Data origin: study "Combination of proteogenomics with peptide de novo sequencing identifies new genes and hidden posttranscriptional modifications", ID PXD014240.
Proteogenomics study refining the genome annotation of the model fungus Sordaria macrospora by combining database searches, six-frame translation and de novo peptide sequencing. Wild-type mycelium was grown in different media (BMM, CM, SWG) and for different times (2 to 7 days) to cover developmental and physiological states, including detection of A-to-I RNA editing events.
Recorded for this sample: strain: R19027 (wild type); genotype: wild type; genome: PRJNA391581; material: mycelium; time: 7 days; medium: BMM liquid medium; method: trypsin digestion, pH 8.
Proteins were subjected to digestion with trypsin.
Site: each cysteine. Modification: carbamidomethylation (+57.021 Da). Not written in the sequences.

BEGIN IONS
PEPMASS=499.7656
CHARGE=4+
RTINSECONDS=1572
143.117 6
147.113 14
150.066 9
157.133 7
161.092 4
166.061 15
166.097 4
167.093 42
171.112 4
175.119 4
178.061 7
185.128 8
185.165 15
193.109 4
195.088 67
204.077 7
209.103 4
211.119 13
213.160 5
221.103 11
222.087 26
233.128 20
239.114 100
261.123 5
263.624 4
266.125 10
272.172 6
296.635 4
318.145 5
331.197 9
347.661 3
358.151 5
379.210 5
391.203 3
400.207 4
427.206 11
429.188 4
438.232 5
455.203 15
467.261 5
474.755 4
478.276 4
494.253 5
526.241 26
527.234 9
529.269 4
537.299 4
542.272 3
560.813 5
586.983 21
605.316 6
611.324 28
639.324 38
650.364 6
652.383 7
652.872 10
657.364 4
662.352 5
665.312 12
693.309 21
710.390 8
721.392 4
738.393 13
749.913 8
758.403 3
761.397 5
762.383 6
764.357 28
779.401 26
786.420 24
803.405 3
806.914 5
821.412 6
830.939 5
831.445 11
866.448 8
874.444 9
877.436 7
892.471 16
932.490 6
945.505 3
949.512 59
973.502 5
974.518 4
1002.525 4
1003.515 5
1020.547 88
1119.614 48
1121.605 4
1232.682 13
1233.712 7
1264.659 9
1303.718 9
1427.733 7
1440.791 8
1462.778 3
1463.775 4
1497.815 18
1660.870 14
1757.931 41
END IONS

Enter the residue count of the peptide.
Length: 18 residues.

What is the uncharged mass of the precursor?
1995.033 Da, the result of (m/z minus 1.00728) times 4.

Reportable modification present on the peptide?
No.

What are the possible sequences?
THPYGHAIVAGIERYPSK - confident

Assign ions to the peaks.
- int VA-CO, 143.117
- y(1), 147.113
- int AI-CO, 157.133
- int GH-CO, 167.093
- int VA, 171.112
- int AI, 185.128
- int IV-CO, 185.165
- int GH, 195.088
- int HA, 209.103
- a(2), 211.119
- int IV, 213.160
- b(2)-H2O, 221.103
- int PY-CO, 233.128
- b(2), 239.114
- int PY, 261.123
- int GHA, 266.125
- int PYG, 318.145
- y(3), 331.197
- int YGH, 358.151
- int GHAI, 379.210
- int YGHA, 429.188
- y(7)-NH3^2, 438.232
- int HPYG, 455.203
- y(4), 494.253
- int PYGHA, 526.241
- int PYGHAI, 639.324
- y(5), 650.364
- y(12)^2, 652.383
- a(6), 665.312
- b(6), 693.309
- y(6)-H2O, 761.397
- y(6)-NH3, 762.383
- b(7), 764.357
- y(6), 779.401
- y(15)^2, 830.939
- b(8), 877.436
- y(7), 892.471
- y(8)-NH3, 932.490
- y(8), 949.512
- y(9)-H2O, 1002.525
- y(9)-NH3, 1003.515
- y(9), 1020.547
- y(10), 1119.614
- y(11), 1232.682
- y(12), 1303.718
- y(13), 1440.791
- y(14), 1497.815
- y(15), 1660.870
- y(16), 1757.931

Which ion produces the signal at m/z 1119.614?
That's y(10) at m/z 1119.614, in other words the last 10 residues (VAGIERYPSK), charge 1+.

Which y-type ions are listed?
y1, y3, y4, y5, y6, y7, y8, y9, y10, y11, y12, y13, y14, y15 and y16.